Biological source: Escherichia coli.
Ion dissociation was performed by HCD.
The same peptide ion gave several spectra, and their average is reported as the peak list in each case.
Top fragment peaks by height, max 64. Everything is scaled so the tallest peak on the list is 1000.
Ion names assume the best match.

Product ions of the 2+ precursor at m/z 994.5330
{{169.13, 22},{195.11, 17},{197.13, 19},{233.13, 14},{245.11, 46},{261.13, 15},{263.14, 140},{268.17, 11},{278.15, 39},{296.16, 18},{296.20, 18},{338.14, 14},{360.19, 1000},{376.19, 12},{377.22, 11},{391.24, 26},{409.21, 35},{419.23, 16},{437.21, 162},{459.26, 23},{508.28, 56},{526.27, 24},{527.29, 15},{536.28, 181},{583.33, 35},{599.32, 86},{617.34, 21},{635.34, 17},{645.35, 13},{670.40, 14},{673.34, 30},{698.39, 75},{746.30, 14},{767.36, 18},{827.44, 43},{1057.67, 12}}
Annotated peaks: y10 (1057.67)
Proposed peptide: Q[-17.0265]YDIN[+0.9840]EAIALLKELATAK
Chance of being right: 0.60